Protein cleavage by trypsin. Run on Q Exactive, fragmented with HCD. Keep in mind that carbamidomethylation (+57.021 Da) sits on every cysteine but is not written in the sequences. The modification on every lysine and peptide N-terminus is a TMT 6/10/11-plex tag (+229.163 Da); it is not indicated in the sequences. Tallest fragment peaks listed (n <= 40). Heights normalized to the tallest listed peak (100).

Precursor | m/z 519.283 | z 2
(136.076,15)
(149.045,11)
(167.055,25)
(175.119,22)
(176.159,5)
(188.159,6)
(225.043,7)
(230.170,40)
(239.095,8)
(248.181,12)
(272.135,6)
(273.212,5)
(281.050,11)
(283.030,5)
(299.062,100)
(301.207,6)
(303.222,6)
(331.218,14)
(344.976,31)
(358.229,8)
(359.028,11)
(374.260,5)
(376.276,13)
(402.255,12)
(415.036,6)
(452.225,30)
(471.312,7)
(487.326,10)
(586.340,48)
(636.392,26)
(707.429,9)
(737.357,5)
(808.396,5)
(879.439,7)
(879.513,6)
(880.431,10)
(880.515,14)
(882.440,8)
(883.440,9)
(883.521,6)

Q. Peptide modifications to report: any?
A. Negative.

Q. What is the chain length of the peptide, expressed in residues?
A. Its length is 7 residues.

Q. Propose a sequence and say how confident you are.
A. AGLDYNR
Conf.: 0.95
Runners-up: none in contention

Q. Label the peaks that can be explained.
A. 175.12 = y1, 452.23 = y3, 737.36 = y6, 301.21 = b1, 358.23 = b2, 471.31 = b3, 586.34 = b4, 272.14 = y2-NH3, 273.21 = a1, 136.08 = immonium Y, 230.17 = tag ion

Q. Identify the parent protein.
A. Nesprin-2 (SYNE2, Q8WXH0), residues 4630 to 4636.